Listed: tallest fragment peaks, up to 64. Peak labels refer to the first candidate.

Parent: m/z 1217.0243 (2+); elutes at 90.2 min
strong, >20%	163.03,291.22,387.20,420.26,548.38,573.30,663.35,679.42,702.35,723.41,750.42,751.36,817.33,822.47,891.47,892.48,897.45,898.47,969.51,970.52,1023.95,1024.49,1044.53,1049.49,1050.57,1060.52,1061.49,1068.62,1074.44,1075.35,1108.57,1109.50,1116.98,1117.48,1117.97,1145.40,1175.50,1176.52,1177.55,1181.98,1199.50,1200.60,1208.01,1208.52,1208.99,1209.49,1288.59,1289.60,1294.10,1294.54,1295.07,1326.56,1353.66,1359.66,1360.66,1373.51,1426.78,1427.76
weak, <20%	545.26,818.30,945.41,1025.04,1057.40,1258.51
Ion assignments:
- y3, 291.22
- y4, 420.26
- y5, 548.38
- y6, 663.35
- y7, 750.42
- y8, 897.45
- y9, 1060.52
- y10, 1175.50
- y11, 1288.59
- y12, 1359.66
- y17++, 1023.95
- y19++, 1116.98
- b4, 387.20
- b5, 573.30
- b6, 702.35
- b7, 817.33
- b8, 945.41
- b9, 1074.44
- b10, 1145.40
- b11, 1258.51
- b12, 1373.51
- b9-NH3, 1057.40
- a5, 545.26
- prec-H2O++, 1208.01
- y7 13C, 751.36
- b7 13C, 818.30
- y8 13C, 898.47
- y9 13C, 1061.49
- b9 13C, 1075.35
- y10 13C, 1176.52
- y11 13C, 1289.60
- y12 13C, 1360.66
Matches:
#1 AEGEWEDQEALDYFSDKESGK - high, 99%
Mods: none
Calculated mass: 2432.0292 Da
Protein's organism: Homo sapiens
Residues the ladder does not order: A1-E2, G3-E4, S19-K21

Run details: Species: Homo sapiens. The sample was digested using trypsin. Instrument: Orbitrap Fusion Lumos (fragmentation by HCD). MS2 resolution: low (0.5 m/z tolerance).